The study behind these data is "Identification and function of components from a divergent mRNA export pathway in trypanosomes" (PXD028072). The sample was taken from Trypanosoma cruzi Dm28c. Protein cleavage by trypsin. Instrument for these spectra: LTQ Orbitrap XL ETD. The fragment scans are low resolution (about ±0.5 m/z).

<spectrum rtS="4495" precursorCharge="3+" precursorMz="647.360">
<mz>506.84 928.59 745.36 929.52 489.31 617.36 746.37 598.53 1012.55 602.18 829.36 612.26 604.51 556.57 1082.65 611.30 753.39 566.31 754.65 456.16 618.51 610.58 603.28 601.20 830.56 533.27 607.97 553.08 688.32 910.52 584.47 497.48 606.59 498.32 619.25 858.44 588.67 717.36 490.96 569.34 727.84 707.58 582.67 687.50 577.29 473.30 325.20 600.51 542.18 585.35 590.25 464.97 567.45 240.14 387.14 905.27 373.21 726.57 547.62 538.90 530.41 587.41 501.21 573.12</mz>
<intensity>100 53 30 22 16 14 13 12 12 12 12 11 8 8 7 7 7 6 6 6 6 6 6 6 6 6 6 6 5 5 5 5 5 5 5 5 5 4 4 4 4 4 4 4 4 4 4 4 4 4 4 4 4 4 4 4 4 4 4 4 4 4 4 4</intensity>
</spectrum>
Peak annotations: 489.31 (y5), 617.36 (y6), 745.36 (y8), 858.44 (y9), 1012.55 (y11), 506.84 (y11^2), 569.34 (b5), 829.36 (b7), 928.59 (b8), 1082.65 (b10), 598.53 (b11^2), 910.52 (b8-H2O), 618.51 (y6 iso1), 746.37 (y8 iso1), 929.52 (b8 iso1)
Proposed sequence: APTLWFLVPGIGAQGGDLK
Reliability: 90%
Runners-up: nothing close
Modifications: none; Elemental formula: C92H142N22O24; Backbone bonds with an ion: 7 of 18; Order taken from the database: A1-W5, F6-L7, P9-G10, G12-A13, G15-K19